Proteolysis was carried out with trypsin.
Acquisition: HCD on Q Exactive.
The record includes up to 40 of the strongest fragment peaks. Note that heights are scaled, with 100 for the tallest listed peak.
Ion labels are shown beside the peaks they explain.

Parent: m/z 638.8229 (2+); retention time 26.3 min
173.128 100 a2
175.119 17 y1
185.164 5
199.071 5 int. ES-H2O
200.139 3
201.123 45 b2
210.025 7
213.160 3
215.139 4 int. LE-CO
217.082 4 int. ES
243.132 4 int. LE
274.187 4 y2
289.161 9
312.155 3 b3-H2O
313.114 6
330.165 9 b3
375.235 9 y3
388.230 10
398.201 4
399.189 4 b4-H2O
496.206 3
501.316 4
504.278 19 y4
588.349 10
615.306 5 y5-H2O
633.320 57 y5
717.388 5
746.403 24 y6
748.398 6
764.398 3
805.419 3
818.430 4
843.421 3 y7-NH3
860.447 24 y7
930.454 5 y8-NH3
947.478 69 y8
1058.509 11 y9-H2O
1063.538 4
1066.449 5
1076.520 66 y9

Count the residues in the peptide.
11 residues.

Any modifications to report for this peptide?
No, there is none to report.

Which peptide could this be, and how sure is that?
SLESNIEETVR
How sure: 0.99

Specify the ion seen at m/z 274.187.
The annotation at m/z 274.187 is y2, which stands for the last 2 residues (VR), charge 1+.